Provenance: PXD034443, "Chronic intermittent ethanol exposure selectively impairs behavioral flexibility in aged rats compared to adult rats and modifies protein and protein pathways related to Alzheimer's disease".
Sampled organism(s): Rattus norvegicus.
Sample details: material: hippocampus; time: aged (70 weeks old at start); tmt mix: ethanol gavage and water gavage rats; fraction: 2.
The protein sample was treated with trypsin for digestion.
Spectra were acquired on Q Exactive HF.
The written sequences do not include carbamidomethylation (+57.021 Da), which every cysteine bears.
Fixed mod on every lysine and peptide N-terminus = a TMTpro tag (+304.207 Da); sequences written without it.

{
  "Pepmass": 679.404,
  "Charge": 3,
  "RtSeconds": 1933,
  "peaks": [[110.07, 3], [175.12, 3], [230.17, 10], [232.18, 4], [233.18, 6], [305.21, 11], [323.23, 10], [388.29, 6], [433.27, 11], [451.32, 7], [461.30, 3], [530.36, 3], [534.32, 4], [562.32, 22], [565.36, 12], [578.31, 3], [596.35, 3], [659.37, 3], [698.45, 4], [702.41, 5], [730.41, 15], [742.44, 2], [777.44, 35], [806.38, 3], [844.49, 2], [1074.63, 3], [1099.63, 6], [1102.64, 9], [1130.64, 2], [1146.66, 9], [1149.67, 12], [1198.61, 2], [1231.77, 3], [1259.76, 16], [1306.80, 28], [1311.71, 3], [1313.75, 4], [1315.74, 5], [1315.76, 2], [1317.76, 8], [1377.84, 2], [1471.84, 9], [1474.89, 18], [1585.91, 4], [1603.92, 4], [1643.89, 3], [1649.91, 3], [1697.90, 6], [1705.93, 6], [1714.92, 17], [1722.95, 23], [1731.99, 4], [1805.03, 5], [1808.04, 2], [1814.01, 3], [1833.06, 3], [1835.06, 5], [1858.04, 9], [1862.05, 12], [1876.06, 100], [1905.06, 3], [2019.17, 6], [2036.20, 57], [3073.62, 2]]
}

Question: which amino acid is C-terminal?
Lysine (K)

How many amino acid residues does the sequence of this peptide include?
The peptide has 10 residues.

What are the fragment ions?
451.32 → y(1)
565.36 → y(2)
777.44 → y(4)
1306.80 → y(6)
1377.84 → y(7)
1474.89 → y(8)
1603.92 → y(9)
433.27 → b(1)
562.32 → b(2)
659.37 → b(3)
730.41 → b(4)
1259.76 → b(6)
1471.84 → b(8)
534.32 → a(2)
702.41 → a(4)
1231.77 → a(6)
2036.20 → prec
698.45 → int(PAPK)
742.44 → int(PKPN(+0.98))
305.21 → tag ion

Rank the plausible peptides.
QEPAPKPN(+0.98)NK
Confidence: 0.95

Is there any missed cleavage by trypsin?
Missed cleavages: none.

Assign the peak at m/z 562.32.
The signal at m/z 562.32 is annotated b(2): the first 2 residues (QE), charge 1+.